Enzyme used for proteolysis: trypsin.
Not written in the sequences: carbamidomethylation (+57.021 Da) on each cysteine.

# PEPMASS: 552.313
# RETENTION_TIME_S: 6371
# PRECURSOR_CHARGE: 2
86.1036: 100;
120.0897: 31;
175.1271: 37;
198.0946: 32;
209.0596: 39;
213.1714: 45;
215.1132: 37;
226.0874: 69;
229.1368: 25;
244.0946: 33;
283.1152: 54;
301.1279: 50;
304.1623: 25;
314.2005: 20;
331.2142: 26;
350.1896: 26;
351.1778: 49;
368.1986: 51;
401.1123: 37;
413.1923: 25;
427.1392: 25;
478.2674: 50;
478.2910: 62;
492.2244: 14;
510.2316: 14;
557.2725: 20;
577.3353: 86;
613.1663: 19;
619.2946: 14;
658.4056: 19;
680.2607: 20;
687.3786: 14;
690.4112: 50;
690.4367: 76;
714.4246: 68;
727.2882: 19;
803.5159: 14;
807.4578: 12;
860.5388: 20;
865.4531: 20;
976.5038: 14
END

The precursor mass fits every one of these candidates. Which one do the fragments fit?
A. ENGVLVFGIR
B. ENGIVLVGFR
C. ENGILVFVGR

Select C (ENGILVFVGR). How many b and y ions match? 3 for A, 5 for B and 7 for C.

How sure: high, 99%
Peak identities: y5 577.3353, y6 690.4367, b2-H2O 226.0874, y4 478.2674, y2-NH3 215.1132, b2 244.0946, y3 331.2142, FVG internal 304.1623, y8 860.5388, y7 803.5159